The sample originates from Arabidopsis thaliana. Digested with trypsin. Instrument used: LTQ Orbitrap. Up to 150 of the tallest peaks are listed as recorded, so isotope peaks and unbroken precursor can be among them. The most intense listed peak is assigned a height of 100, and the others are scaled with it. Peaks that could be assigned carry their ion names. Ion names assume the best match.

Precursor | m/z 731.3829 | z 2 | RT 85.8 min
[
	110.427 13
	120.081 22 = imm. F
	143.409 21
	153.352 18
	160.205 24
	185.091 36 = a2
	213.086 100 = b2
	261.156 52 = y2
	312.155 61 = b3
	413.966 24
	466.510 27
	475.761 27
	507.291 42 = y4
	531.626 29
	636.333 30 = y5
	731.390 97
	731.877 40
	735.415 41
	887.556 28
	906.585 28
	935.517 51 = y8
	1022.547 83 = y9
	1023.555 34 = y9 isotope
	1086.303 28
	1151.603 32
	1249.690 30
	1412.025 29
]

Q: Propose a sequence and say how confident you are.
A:
1. PDVQSTVVEFVNK | 99%

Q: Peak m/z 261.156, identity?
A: Identity of m/z 261.156: y2 - the last 2 residues (NK), charge 1+.